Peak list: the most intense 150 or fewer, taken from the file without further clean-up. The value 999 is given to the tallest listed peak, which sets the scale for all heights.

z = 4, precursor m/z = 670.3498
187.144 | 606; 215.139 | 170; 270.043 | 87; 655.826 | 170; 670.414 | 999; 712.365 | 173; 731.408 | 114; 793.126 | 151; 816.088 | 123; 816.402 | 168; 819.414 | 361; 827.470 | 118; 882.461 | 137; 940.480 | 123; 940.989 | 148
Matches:
1. TLQEDLVK(gg)DVLSNAHIQNELER (low, 60%)
Annotation: a2+ = 187.14, y14++ = 819.41, y12++ = 712.37, y11++ = 655.83, b2+ = 215.14, y15++ isotope = 940.99, y15++ = 940.48

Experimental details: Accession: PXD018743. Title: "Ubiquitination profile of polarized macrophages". Organism of origin: Mus musculus. Experimental condition: material: macrophages; treatment: interleukin-4; extract: K-ε-GG ubiquitin remnant peptide enrichment. The proteins were cleaved with trypsin. The measurements used Q Exactive as the mass spectrometer and HCD for fragmentation.